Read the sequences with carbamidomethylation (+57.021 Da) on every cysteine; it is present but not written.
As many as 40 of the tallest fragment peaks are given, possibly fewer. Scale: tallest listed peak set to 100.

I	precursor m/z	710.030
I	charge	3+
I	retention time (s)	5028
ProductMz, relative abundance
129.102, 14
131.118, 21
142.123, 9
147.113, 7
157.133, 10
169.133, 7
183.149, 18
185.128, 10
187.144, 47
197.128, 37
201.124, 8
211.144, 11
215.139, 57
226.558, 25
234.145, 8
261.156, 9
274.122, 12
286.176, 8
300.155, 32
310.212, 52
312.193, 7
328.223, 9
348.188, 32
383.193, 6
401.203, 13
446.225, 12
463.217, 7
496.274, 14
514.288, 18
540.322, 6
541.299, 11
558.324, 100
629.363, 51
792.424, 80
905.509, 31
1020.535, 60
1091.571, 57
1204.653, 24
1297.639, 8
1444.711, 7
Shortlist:
  LCPITVFTGTNDLLHPDSK - 90%
Modified residues: only the fixed ones
Chemical formula: C94H150N24O30S
Matched intensity: 16%
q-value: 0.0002
Species: Fervidobacterium pennivorans
Measured neutral mass: 2127.068 Da
Assignments: 147.113 [y1], 234.145 [y2], 446.225 [y4], 1297.639 [y12], 1444.711 [y13], 274.122 [b2], 129.102 [y1-H2O], 792.424 [y7-NH3]
Another precursor seems to contribute: LTLADIYAPISNK (2+, m/z 709.90): 215.139 [b2], 261.156 [y2], 328.223 [b3], 348.188 [y3], 514.288 [b5], 558.324 [y5], 629.363 [y6], 905.509 [y8], 1020.535 [y9], 1091.571 [y10], 1204.653 [y11]

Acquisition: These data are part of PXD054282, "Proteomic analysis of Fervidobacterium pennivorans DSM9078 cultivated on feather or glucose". The material is from Fervidobacterium pennivorans DSM 9078. The protease here was trypsin. Spectra from Orbitrap Exploris 480.